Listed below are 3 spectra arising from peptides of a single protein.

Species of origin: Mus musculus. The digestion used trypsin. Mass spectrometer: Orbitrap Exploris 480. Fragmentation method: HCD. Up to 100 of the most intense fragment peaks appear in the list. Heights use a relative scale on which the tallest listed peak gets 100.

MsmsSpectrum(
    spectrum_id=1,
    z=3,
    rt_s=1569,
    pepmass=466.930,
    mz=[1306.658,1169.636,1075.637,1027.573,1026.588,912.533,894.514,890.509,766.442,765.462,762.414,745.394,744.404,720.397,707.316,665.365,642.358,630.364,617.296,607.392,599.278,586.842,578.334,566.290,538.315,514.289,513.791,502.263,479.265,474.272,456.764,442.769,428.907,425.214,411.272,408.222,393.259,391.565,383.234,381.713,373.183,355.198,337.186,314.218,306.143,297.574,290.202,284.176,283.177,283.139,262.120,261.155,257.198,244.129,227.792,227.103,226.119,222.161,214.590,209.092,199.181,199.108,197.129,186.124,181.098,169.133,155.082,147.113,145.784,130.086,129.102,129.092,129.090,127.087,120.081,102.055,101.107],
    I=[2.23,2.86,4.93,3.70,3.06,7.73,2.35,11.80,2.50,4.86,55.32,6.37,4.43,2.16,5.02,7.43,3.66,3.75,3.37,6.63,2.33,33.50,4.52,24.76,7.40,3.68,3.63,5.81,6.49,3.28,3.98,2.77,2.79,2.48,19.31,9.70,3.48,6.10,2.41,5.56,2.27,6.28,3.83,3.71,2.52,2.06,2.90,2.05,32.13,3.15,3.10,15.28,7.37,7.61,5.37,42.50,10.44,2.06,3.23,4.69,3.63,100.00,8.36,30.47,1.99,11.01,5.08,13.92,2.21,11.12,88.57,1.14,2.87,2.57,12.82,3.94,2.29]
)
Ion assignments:
a2	199.108
y1-H2O	129.102
y7	762.414
b2	227.103
y11++	586.842
internal-PGK	283.177
internal-GK	186.124
y5	566.290
internal-PGKK	411.272
y2	261.155
y1	147.113
F immonium	120.081
y8	890.509
y1-NH3	130.086
internal-PV-CO	169.133
y3	408.222
internal-PV	197.129
y2-NH3	244.129
y6	665.365
y10++	538.315
internal-KK	257.198
internal-PGKKPV	607.392
y4	479.265
y7-NH3	745.394
internal-PVSA	355.198
y11+++	391.565
internal-PVSAF	502.263
y7++	381.713
internal-PG	155.082
y10	1075.637
b2-H2O	209.092
y11-NH3++	578.334
y7-H2O	744.404
E immonium	102.055
internal-GKK	314.218
y12-H2O++	642.358
internal-FN	262.120
internal-PG-CO	127.087
b3-H2O	306.143
K immonium	101.107
Sequences that fit:
1. PEPGKKPVSAFNK [firm, 99%]

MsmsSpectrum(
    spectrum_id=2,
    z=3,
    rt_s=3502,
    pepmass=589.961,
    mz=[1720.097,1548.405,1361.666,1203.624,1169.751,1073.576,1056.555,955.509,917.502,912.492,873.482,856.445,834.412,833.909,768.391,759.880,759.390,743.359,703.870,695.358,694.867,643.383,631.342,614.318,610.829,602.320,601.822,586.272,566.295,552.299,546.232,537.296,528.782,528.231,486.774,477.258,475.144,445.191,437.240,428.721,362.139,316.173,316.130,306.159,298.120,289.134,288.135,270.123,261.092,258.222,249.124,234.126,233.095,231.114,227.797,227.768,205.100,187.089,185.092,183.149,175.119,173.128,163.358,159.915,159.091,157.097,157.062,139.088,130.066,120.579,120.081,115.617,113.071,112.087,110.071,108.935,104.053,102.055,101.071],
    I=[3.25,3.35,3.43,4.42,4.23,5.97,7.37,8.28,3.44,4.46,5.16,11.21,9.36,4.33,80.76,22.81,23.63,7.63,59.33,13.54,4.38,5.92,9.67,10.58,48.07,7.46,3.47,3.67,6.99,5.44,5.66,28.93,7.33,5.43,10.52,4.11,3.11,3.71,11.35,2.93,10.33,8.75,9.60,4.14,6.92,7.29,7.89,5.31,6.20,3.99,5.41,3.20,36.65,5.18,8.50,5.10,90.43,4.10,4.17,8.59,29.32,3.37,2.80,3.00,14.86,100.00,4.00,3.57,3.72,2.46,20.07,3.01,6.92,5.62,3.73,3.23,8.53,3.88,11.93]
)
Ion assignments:
a2	205.100
y11++	768.391
y10++	703.870
y9++	610.829
b2	233.095
y1	175.119
y8++	537.296
y11-H2O++	759.390
y11-NH3++	759.880
F immonium	120.081
W immonium	159.091
y10-NH3++	695.358
y6++	437.240
y6-NH3	856.445
y4-NH3	614.318
y7++	486.774
b3	362.139
y4	631.342
internal-EW	316.130
y4++	316.173
M immonium	104.053
y7-NH3	955.509
internal-EW-CO	288.135
y5-NH3	743.359
y9-NH3++	602.320
y8-NH3	1056.555
y8-NH3++	528.782
internal-EW-H2O	298.120
internal-ME	261.092
y8	1073.576
R-NH3 immonium	112.087
internal-FT	249.124
internal-FT-H2O	231.114
y9-NH3	1203.624
y10-H2O++	694.867
y12++	833.909
y3-NH3	477.258
E immonium	102.055
H immonium	110.071
internal-EHYR	586.272
y9-H2O++	601.822
y6-NH3++	428.721
Sequences that fit:
1. TMEWFTVLEHYRR [firm, 99%]

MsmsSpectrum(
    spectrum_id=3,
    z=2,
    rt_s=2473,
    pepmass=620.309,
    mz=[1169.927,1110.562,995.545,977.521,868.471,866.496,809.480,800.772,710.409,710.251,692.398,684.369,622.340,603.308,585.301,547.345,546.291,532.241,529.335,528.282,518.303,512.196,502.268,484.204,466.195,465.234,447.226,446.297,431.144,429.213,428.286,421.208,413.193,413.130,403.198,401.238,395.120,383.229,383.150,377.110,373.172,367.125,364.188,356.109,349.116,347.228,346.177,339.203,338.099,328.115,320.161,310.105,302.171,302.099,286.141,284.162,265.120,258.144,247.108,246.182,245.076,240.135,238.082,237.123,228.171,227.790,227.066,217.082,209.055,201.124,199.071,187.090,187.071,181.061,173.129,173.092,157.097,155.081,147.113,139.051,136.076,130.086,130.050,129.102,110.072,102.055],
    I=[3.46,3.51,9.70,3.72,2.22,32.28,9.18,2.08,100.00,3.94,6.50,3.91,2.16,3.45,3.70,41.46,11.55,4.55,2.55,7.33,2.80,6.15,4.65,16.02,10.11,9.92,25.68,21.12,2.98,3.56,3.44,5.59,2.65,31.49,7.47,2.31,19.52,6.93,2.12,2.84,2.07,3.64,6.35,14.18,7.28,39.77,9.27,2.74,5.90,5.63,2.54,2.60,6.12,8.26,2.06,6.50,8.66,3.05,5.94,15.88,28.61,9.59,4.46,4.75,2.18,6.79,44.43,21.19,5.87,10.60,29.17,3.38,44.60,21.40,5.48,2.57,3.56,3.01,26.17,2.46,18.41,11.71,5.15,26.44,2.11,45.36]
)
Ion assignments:
y6	710.409
a1	102.055
internal-EG	187.071
b2-H2O	227.066
y5	547.345
y3	347.228
y8	866.496
b4-H2O	413.130
b2	245.076
y1-H2O	129.102
y1	147.113
a2	217.082
y4	446.297
Y immonium	136.076
y2	246.182
b3-H2O	356.109
y1-NH3	130.086
internal-TV	201.124
internal-YTVT	465.234
y9	995.545
internal-VYT-H2O	346.177
y7	809.480
internal-YT	265.120
internal-DEG	302.099
internal-TVT-H2O	284.162
y6-H2O	692.398
internal-VYT	364.188
b5-H2O	512.196
internal-TVT	302.171
internal-YT-H2O	247.108
internal-GVYT	421.208
internal-TV-CO	173.129
internal-YT-CO	237.123
y9-H2O	977.521
internal-GV	157.097
y10	1110.562
y4-H2O	428.286
b4	431.144
y5-H2O	529.335
internal-GVY	320.161
internal-TVTV	401.238
y2-H2O	228.171
internal-EGV	286.141
Sequences that fit:
1. EDEGVYTVTVK [firm, 99%]

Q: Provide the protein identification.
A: Myosin-binding protein C, cardiac-type (Mybpc3, O70468).

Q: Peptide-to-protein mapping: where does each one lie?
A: PEPGKKPVSAFNK (2-14), EDEGVYTVTVK (740-750), TMEWFTVLEHYRR (1105-1117).

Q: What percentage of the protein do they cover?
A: That is 37 of 1270 residues, so 3%.